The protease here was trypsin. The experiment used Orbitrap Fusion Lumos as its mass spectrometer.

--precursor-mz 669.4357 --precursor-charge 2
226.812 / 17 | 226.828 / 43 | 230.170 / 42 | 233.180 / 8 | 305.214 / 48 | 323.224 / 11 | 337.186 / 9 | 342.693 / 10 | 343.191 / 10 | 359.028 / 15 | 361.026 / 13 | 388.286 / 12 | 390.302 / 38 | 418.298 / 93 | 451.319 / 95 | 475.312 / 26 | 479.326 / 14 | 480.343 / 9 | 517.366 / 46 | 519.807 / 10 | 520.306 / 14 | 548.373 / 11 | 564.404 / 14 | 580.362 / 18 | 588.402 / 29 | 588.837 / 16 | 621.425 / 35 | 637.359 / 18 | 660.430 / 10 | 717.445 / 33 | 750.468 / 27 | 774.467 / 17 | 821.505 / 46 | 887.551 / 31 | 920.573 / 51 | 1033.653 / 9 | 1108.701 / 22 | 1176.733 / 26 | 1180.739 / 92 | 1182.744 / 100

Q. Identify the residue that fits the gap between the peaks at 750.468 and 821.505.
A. The gap amounts to 71.037; the matching residue is alanine (A) at residue mass 71.037.

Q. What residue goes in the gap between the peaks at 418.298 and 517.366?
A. gap=99.068; residue=valine (V); residue mass=99.068

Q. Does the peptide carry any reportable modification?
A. Yes. What should be reported: a TMTpro tag on the N-terminus and a TMTpro tag on K7.

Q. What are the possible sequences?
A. (tmtpro)-IVAEGLK(tmtpro) (confidence 99%)

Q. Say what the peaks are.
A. 305.214 = whole tag, 390.302 = a1, 418.298 = b1, 451.319 = y1, 517.366 = b2, 564.404 = y2, 588.402 = b3, 621.425 = y3, 660.430 = precursor-H2O^2, 717.445 = b4, 750.468 = y4, 774.467 = b5, 821.505 = y5, 887.551 = b6, 920.573 = y6